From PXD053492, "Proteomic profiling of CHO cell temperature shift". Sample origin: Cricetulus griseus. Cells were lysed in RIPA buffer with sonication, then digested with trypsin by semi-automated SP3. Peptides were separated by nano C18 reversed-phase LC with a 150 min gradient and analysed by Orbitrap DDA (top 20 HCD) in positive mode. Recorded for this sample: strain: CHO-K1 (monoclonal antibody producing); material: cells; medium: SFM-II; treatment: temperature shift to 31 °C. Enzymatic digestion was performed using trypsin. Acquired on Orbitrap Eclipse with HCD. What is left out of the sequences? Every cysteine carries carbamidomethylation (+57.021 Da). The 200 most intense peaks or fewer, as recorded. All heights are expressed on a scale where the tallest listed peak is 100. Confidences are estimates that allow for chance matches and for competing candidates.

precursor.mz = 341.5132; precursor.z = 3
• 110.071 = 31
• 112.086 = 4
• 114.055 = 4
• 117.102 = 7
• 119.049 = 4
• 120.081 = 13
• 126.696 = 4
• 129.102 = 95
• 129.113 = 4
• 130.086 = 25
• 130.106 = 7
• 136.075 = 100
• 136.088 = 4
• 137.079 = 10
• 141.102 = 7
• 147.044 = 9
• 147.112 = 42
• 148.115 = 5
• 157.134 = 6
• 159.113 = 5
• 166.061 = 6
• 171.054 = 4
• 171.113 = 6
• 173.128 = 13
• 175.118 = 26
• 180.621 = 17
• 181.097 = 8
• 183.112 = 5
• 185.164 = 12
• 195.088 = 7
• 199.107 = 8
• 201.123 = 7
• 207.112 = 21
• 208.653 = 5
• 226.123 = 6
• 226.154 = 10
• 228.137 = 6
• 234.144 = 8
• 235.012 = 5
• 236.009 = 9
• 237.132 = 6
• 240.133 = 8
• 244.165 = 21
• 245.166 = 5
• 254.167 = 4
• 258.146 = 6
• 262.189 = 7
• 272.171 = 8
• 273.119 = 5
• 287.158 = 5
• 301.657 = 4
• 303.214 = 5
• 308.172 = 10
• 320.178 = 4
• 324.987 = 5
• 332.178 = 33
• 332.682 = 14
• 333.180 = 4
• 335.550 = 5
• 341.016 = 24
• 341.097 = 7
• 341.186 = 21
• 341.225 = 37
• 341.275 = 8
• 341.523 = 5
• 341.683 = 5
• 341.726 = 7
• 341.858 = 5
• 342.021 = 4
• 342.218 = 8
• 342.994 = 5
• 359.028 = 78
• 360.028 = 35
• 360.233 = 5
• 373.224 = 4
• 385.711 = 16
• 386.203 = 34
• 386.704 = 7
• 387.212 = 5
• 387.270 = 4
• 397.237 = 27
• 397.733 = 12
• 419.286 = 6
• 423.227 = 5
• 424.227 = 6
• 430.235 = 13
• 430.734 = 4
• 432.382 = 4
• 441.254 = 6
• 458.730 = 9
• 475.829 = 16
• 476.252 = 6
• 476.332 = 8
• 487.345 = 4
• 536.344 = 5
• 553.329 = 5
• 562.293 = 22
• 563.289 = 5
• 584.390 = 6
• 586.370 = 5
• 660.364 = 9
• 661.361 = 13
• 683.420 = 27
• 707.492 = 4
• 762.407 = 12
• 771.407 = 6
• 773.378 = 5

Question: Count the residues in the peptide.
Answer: It has 9 residues.

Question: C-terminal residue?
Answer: Residue: arginine (R).

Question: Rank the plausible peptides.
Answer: YPTVSDGKR
Chance of being right: 0.99
Next best: none in contention

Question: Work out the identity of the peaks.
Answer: 175.118 (y1) | 303.214 (y2) | 360.233 (y3) | 180.621 (y3^2) | 562.293 (y5) | 661.361 (y6) | 762.407 (y7) | 430.235 (y8^2) | 287.158 (y8^3) | 112.086 (R-17 immonium) | 129.113 (R immonium) | 136.075 (Y immonium) | 137.079 (Y immonium M+1) | 430.734 (y8^2 M+1)